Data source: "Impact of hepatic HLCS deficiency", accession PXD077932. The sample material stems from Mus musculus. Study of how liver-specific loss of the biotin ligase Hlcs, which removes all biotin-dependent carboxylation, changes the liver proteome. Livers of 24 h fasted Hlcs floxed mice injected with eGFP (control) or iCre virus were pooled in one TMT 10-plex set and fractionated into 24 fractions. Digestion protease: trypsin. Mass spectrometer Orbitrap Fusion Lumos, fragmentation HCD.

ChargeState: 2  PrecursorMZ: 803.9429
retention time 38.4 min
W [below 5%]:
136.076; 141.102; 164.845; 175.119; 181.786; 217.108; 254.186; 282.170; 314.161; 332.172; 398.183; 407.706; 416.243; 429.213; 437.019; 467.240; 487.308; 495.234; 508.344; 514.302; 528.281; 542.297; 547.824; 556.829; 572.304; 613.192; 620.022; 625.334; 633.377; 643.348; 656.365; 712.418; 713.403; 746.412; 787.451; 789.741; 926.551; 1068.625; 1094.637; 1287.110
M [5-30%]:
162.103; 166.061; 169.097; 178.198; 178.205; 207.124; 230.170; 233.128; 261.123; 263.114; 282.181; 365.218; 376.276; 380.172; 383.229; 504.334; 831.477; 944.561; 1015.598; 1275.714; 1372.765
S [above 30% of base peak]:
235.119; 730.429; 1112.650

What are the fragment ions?
- Imm-Y, 136.076
- int. PA-CO, 141.102
- int. PA, 169.097
- a2, 207.124
- b2-H2O, 217.108
- cleaved tag, 230.170
- int. PY-CO, 233.128
- b2, 235.119
- int. PY, 261.123
- int. PAL, 282.181
- b3-H2O, 314.161
- b3, 332.172
- y1, 376.276
- int. PALT, 383.229
- int. HPY, 398.183
- int. PYPA, 429.213
- a4, 467.240
- y2-NH3, 487.308
- b4, 495.234
- y2, 504.334
- int. PYPAL, 542.297
- y8-H2O^2, 547.824
- y8^2, 556.829
- y3, 633.377
- int. PYPALT, 643.348
- y4-H2O, 712.418
- y4-NH3, 713.403
- y4, 730.429
- y11-H2O^2, 746.412
- y5, 831.477
- y6-H2O, 926.551
- y6, 944.561
- y7, 1015.598
- y8-H2O, 1094.637
- y8, 1112.650
- y9, 1275.714
- y10, 1372.765

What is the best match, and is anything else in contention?
PHPYPALTPEQK[+229.1629] (confident, 99%)

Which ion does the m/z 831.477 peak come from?
m/z 831.477, ion y5, the last 5 residues (TPEQK), charge 1+.

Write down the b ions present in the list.
b2, b3 and b4.

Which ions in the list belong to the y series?
y1, y2, y3, y4, y5, y6, y7, y8, y9 and y10.

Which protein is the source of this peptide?
Fructose-bisphosphate aldolase A (Aldoa, P05064), residues 2 to 13.